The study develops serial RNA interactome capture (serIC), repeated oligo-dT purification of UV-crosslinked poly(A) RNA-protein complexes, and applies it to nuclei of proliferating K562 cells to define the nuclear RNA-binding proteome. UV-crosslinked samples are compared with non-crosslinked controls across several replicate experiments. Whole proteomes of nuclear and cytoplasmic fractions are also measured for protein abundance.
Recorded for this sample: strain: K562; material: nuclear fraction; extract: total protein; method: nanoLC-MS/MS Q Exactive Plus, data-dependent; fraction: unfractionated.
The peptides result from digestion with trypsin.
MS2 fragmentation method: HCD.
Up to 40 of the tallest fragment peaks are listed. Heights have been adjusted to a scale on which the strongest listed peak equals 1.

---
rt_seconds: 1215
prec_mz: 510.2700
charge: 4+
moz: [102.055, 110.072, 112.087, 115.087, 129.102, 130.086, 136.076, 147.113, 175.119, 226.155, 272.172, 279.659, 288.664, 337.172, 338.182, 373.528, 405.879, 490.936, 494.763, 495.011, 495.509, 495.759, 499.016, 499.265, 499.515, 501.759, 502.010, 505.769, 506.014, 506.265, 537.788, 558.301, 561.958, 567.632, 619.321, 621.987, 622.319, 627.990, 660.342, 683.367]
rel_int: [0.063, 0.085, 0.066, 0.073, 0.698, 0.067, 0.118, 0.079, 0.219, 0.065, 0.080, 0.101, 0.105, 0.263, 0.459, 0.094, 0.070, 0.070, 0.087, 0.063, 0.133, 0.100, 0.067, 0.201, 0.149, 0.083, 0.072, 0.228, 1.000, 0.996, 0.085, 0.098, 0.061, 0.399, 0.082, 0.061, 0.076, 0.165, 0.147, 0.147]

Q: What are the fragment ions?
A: Imm-E (102.06), Imm-R-NH3 (112.09), Imm-Y (136.08), y1 (175.12), b5 2+ (279.66), b6 2+ (337.17), y2 (338.18), b10 3+ (373.53), b11 3+ (405.88), b13 3+ (490.94), parent-H2O 4+ (505.77), parent-NH3 4+ (506.01), parent-NH3 4+ iso1 (506.27), y9 2+ (537.79), b15 3+ (567.63), y10 2+ (619.32), b16 3+ (621.99), b16 3+ iso1 (622.32), y16 3+ (627.99), y11 2+ (683.37)

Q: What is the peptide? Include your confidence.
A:
1. RTSGRDKYGPPVRTEYR [confident]

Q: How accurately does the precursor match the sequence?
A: The theoretical m/z is 510.2699, which gives an error of +0.2 ppm.

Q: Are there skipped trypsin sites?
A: Yes, 4: after R1, R5, K7 and R13.

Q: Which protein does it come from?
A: Serine/arginine-rich splicing factor 6 (SRSF6, Q13247), residues 95 to 111.